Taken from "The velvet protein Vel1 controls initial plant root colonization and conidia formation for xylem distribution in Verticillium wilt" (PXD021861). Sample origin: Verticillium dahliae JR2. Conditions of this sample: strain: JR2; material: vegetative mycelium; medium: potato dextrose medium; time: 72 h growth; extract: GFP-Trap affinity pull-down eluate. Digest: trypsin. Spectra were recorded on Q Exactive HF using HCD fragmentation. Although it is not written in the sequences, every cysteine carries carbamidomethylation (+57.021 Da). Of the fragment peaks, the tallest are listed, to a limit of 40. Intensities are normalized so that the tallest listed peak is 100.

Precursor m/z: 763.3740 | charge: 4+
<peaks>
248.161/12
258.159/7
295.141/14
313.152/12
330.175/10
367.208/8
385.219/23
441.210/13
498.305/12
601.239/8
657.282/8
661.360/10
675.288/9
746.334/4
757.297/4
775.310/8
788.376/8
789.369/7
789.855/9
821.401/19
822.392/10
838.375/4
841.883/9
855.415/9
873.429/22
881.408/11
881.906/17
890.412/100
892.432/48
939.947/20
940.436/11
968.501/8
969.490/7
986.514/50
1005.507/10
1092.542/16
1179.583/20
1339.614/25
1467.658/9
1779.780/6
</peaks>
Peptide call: VVLDTGSSNLWVPSQQCSSIACYLHTK
Certainty: 99%
Matched intensity: 87%; Protein match: Peptidase A1 domain-containing protein (BJF96_g4159, A0A2J8CLK8); Taxon: Verticillium dahliae; Order not shown by the fragments: V1-N9, S14-Q15, T26-K27
Peak identities: y2 at 248.161 | internal PSQ-H2O at 295.141 | internal PSQ at 313.152 | y3-H2O at 367.208 | y3 at 385.219 | internal PSQQ at 441.210 | y4 at 498.305 | internal PSQQC at 601.239 | y5 at 661.360 | y13-H2O 2+ at 789.369 | y13-NH3 2+ at 789.855 | y6 at 821.401 | y14 2+ at 841.883 | b9-H2O at 855.415 | b9 at 873.429 | y15-H2O 2+ at 881.408 | y15-NH3 2+ at 881.906 | y15 2+ at 890.412 | y7 at 892.432 | y16 2+ at 939.947 | b10-H2O at 968.501 | b10-NH3 at 969.490 | b10 at 986.514 | y8 at 1005.507 | y9 at 1092.542 | y10 at 1179.583 | y11 at 1339.614 | y12 at 1467.658 | y15 at 1779.780